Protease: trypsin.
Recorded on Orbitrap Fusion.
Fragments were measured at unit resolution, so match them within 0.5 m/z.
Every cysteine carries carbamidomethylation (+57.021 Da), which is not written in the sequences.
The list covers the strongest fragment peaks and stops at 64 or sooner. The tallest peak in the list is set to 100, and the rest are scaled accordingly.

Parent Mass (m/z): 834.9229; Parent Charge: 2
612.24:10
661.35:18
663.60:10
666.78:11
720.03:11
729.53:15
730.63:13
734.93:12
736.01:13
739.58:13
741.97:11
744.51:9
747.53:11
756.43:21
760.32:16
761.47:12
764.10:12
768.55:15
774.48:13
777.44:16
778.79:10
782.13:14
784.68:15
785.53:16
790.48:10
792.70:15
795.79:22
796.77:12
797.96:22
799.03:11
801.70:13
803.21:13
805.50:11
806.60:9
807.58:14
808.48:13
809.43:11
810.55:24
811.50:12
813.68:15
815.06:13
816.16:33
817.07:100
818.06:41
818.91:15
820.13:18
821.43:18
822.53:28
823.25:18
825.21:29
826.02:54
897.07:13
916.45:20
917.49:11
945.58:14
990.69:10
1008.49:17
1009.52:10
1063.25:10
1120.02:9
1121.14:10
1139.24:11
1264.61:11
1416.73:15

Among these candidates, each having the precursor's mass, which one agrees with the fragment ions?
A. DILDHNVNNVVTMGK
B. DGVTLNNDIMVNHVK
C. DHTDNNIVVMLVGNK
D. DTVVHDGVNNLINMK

C, DHTDNNIVVMLVGNK. Ion matches (b and y): 3 for A, 2 for B, 8 for C and 4 for D.

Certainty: near certain
Fragment assignments: {"661.35": "y6", "760.32": "y7", "777.44": "y14++", "826.02": "parent-H2O++", "1008.49": "b9", "1009.52": "b9 isotope", "1416.73": "y13"}